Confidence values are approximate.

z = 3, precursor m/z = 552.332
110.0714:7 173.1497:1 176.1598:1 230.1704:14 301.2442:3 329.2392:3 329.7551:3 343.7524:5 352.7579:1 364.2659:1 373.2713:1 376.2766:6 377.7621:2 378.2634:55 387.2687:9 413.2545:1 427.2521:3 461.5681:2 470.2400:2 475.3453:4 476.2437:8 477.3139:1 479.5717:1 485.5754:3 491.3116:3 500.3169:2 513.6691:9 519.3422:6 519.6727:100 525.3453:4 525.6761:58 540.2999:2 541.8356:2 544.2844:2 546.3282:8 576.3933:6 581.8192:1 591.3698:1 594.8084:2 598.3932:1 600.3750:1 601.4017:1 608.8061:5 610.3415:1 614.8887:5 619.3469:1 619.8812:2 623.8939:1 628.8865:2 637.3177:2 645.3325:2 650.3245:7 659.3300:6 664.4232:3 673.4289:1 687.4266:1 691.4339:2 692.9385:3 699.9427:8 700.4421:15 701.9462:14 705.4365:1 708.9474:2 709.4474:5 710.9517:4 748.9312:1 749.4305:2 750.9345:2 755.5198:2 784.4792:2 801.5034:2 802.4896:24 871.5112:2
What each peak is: 376.2766: y1, 475.3453: y2, 576.3933: y3, 705.4365: y4, 802.4896: y5, 329.2392: b1, 343.7524: b2^2+, 427.2521: b3^2+, 540.2999: b5^2+, 687.4266: y4-18, 784.4792: y5-18, 871.5112: y6-98, 476.2437: y6-18^2+, 614.8887: y7-98^2+, 755.5198: b3-98, 378.2634: b3-98^2+, 491.3116: b5-98^2+, 541.8356: b6-98^2+, 581.8192: b6-18^2+, 591.3698: b7-98^2+, 301.2442: a1, 519.6727: p-98^3+, 546.3282: p-18^3+, 230.1704: whole tag
Best candidate: [+229.1629]-VK[+229.1629]S[+79.9663]PETVK[+229.1629]
ID confidence: confident, 99%
PTMs: a TMT 6/10/11-plex tag on the N-terminus, a TMT 6/10/11-plex tag on K2, phosphorylation on S3 and a TMT 6/10/11-plex tag on K8 | Monoisotopic mass: 1653.9675 Da | Cleavages seen: 7 of 7 | Protein: Titin (Ttn, A2ASS6)

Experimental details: organism=Mus musculus. Recorded for this sample: strain: C57BL/6J; material: quadriceps muscle; extract: TiO2 phosphopeptide enrichment (acetyl-lysine flow-through); sex: male; mixed groups: young, aged, aged + Corylin, pooled reference. Digestion was done with trypsin. Mass spectrometer used: Orbitrap Fusion Lumos.